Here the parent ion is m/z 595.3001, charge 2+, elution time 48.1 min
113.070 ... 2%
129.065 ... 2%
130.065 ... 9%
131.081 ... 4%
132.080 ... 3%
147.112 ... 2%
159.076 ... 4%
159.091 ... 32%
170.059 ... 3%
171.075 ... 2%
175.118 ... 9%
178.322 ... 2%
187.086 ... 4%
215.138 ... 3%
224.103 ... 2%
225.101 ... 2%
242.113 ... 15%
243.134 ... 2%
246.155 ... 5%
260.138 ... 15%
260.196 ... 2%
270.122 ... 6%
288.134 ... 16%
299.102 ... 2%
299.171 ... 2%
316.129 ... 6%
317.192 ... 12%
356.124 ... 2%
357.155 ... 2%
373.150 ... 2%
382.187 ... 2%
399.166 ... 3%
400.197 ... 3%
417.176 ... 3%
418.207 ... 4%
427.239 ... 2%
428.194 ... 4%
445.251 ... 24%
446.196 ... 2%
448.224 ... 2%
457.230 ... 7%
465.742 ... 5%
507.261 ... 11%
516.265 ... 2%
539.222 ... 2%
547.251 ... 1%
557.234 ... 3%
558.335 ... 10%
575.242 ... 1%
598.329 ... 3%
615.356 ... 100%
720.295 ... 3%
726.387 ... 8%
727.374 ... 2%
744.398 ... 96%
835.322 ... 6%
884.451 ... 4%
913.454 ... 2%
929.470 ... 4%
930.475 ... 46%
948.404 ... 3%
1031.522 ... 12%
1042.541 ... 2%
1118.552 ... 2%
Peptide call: ASTWEGIQAAR
ID confidence: 0.99
PTMs: none
Neutral mass: 1188.586 Da
Specificity: one end was not made by the enzyme
Order taken from the database: none
Assignments:
113.070 ... 2% unassigned
129.065 ... 2% unassigned
130.065 ... 9% unassigned
131.081 ... 4% a2
132.080 ... 3% unassigned
147.112 ... 2% unassigned
159.076 ... 4% b2
159.091 ... 32% W immonium
170.059 ... 3% unassigned
171.075 ... 2% unassigned
175.118 ... 9% y1
178.322 ... 2% unassigned
187.086 ... 4% unassigned
215.138 ... 3% unassigned
224.103 ... 2% unassigned
225.101 ... 2% unassigned
242.113 ... 15% b3-H2O
243.134 ... 2% unassigned
246.155 ... 5% y2
260.138 ... 15% internal TW-CO
260.196 ... 2% unassigned
270.122 ... 6% internal TW-H2O
288.134 ... 16% internal TW
299.102 ... 2% unassigned
299.171 ... 2% internal GIQ
316.129 ... 6% internal WE
317.192 ... 12% y3
356.124 ... 2% unassigned
357.155 ... 2% unassigned
373.150 ... 2% internal WEG
382.187 ... 2% unassigned
399.166 ... 3% internal TWE-H2O
400.197 ... 3% unassigned
417.176 ... 3% internal TWE
418.207 ... 4% unassigned
427.239 ... 2% y4-H2O
428.194 ... 4% b4-H2O
445.251 ... 24% y4
446.196 ... 2% unassigned
448.224 ... 2% unassigned
457.230 ... 7% y8-NH3++
465.742 ... 5% y8++
507.261 ... 11% y9-H2O++
516.265 ... 2% y9++
539.222 ... 2% unassigned
547.251 ... 1% a5
557.234 ... 3% b5-H2O
558.335 ... 10% y5
575.242 ... 1% b5
598.329 ... 3% y6-NH3
615.356 ... 100% y6
720.295 ... 3% unassigned
726.387 ... 8% y7-H2O
727.374 ... 2% y7-NH3
744.398 ... 96% y7
835.322 ... 6% unassigned
884.451 ... 4% unassigned
913.454 ... 2% y8-NH3
929.470 ... 4% unassigned
930.475 ... 46% y8
948.404 ... 3% unassigned
1031.522 ... 12% y9
1042.541 ... 2% unassigned
1118.552 ... 2% y10

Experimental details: Species in the dataset: Yarrowia lipolytica and Rhodotorula toruloides. Sample conditions: strain: IFO0880; material: cells; method: label-free data-dependent acquisition, Orbitrap Fusion Lumos. Protease for the digest: trypsin. Fragmentation was done with HCD.